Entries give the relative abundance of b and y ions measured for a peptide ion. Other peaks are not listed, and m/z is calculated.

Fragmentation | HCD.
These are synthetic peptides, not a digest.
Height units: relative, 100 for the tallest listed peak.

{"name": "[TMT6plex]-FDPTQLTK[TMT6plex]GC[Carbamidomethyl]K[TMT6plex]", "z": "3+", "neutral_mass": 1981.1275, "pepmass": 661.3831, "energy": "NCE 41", "mz_values": [1051.63, 1032.56, 950.59, 931.51, 818.42, 803.94, 803.46, 745.94, 723.92, 697.42, 695.41, 690.37, 646.89, 593.33, 589.32, 582.86, 536.31, 526.32, 492.27, 475.80, 377.24, 376.28], "intensity_values": [7, 3, 4, 4, 11, 2, 4, 27, 4, 4, 1, 6, 3, 29, 2, 5, 7, 5, 100, 3, 18, 21], "assignment": ["y5", "b7", "y4", "b6", "b5", "b10^2+", "y10^2+", "y9^2+", "b9^2+", "y8^2+", "b8^2+", "b4", "y7^2+", "y3", "b3", "y6^2+", "y2", "y5^2+", "b2", "y4^2+", "b1", "y1"]}

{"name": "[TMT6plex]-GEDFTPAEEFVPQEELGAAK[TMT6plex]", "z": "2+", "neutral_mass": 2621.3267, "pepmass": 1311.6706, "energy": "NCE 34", "mz_values": [1843.96, 1676.80, 1675.87, 1546.83, 1451.69, 1417.79, 1352.62, 1270.72, 1205.55, 1171.65, 1076.51, 1074.60, 947.47, 946.54, 876.43, 817.50, 779.38, 688.46, 678.33, 575.37, 531.26, 518.35, 447.31, 416.23, 376.28, 287.19], "intensity_values": [6, 1, 1, 3, 35, 6, 23, 8, 15, 100, 13, 3, 9, 8, 1, 12, 72, 20, 28, 32, 76, 14, 27, 11, 37, 3], "assignment": ["y15", "b13", "y13", "y12", "b11", "y11", "b10", "y10", "b9", "y9", "b8", "y8", "b7", "y7", "b6", "y6", "b5", "y5", "b4", "y4", "b3", "y3", "y2", "b2", "y1", "b1"]}

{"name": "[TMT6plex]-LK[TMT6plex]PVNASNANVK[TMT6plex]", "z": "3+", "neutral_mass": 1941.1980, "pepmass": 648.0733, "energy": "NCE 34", "mz_values": [1282.79, 1242.70, 1081.71, 1046.58, 1010.68, 932.54, 896.63, 861.50, 800.48, 783.97, 774.47, 734.44, 700.51, 677.42, 660.42, 641.90, 621.85, 589.39, 584.88, 541.36, 505.84, 475.34, 448.82, 376.28, 350.76, 343.25], "intensity_values": [5, 18, 5, 12, 7, 13, 8, 33, 22, 22, 42, 55, 31, 64, 44, 100, 8, 77, 77, 65, 83, 42, 36, 82, 61, 14], "assignment": ["b8", "y10", "b6", "y8", "b5", "y7", "b4", "y6", "y11^2+", "b11^2+", "y5", "b10^2+", "b2", "b9^2+", "y4", "b8^2+", "y10^2+", "y3", "b7^2+", "b6^2+", "b5^2+", "y2", "b4^2+", "y1", "b2^2+", "b1"]}

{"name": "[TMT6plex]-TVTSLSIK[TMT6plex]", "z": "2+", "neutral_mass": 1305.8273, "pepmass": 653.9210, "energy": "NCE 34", "mz_values": [976.62, 931.57, 877.56, 818.48, 776.51, 731.45, 689.48, 618.37, 576.39, 531.33, 489.36, 430.29, 376.28, 331.22], "intensity_values": [44, 20, 87, 46, 52, 36, 30, 41, 59, 30, 34, 58, 100, 72], "assignment": ["y7", "b7", "y6", "b6", "y5", "b5", "y4", "b4", "y3", "b3", "y2", "b2", "y1", "b1"]}

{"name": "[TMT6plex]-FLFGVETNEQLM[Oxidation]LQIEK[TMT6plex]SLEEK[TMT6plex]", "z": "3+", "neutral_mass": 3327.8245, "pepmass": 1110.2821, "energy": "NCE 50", "mz_values": [1266.66, 1137.61, 1023.57, 922.52, 834.48, 793.48, 747.45, 694.41, 637.39, 634.36, 505.32, 490.32, 377.24, 376.28], "intensity_values": [6, 5, 7, 24, 8, 32, 3, 68, 36, 6, 11, 55, 100, 17], "assignment": ["b9", "b8", "b7", "b6", "y5", "b5", "y4", "b4", "b3", "y3", "y2", "b2", "b1", "y1"]}

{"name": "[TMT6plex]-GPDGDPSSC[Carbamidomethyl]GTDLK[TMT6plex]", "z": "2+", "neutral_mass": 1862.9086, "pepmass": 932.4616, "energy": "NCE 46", "mz_values": [1375.56, 1193.60, 1096.55, 1009.52, 942.44, 922.49, 855.40, 768.37, 762.46, 705.43, 671.32, 604.39, 556.29, 499.27, 489.36, 384.24, 376.28, 287.19], "intensity_values": [1, 5, 2, 3, 1, 3, 2, 2, 6, 3, 82, 9, 15, 100, 66, 6, 55, 59], "assignment": ["b12", "y9", "y8", "y7", "b8", "y6", "b7", "b6", "y5", "y4", "b5", "y3", "b4", "b3", "y2", "b2", "y1", "b1"]}

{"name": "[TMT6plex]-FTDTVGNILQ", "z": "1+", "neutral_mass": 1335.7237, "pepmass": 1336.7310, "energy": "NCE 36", "mz_values": [1190.66, 1077.58, 964.49, 850.45, 793.43, 694.36, 593.31, 478.29, 377.24, 260.16, 147.08], "intensity_values": [3, 10, 61, 28, 21, 50, 100, 11, 22, 2, 2], "assignment": ["b9", "b8", "b7", "b6", "b5", "b4", "b3", "b2", "b1", "y2", "y1"]}

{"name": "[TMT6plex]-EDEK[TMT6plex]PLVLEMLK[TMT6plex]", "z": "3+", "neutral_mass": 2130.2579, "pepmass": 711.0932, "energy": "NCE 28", "mz_values": [1171.73, 961.60, 887.03, 878.50, 862.53, 829.52, 821.96, 765.00, 756.44, 749.44, 691.92, 635.38, 620.40, 603.28, 585.84, 489.36, 480.77, 474.24, 376.28, 359.21], "intensity_values": [13, 14, 8, 17, 41, 46, 38, 19, 70, 37, 74, 100, 29, 14, 41, 30, 43, 38, 35, 6], "assignment": ["y8", "y6", "y11^2+", "b11^2+", "y5", "y10^2+", "b10^2+", "y9^2+", "b9^2+", "y4", "b8^2+", "b7^2+", "y3", "b3", "b6^2+", "y2", "b4^2+", "b2", "y1", "b1"]}

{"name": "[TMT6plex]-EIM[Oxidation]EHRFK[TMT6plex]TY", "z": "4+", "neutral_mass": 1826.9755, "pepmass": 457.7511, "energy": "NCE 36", "mz_values": [787.46, 748.37, 678.85, 640.39, 619.33, 605.33, 540.81, 515.96, 472.30, 360.88, 359.21, 283.13, 182.08], "intensity_values": [17, 4, 3, 7, 6, 39, 74, 3, 83, 9, 100, 7, 17], "assignment": ["y4", "b4", "y8^2+", "y3", "b3", "y7^2+", "y6^2+", "b8^3+", "b2", "y6^3+", "b1", "y2", "y1"]}

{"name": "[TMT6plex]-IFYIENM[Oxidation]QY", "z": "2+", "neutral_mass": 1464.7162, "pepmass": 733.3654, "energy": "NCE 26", "mz_values": [1284.65, 1156.59, 1009.56, 895.51, 766.47, 653.39, 571.22, 490.32, 457.18, 343.25, 310.14, 182.08], "intensity_values": [4, 55, 65, 100, 90, 43, 6, 14, 10, 12, 15, 3], "assignment": ["b8", "b7", "b6", "b5", "b4", "b3", "y4", "b2", "y3", "b1", "y2", "y1"]}

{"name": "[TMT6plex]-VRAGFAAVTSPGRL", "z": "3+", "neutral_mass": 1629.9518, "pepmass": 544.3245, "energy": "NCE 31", "mz_values": [902.54, 871.50, 831.50, 800.46, 729.43, 672.39, 630.36, 595.35, 551.83, 529.31, 501.31, 451.77, 442.28, 416.26, 380.74, 221.64, 132.10], "intensity_values": [16, 11, 11, 17, 27, 22, 93, 72, 49, 65, 100, 57, 41, 23, 11, 12, 14], "assignment": ["b7", "y9", "b6", "y8", "y7", "b12^2+", "y6", "b10^2+", "b9^2+", "y5", "b8^2+", "b7^2+", "y4", "b6^2+", "b5^2+", "y4^2+", "y1"]}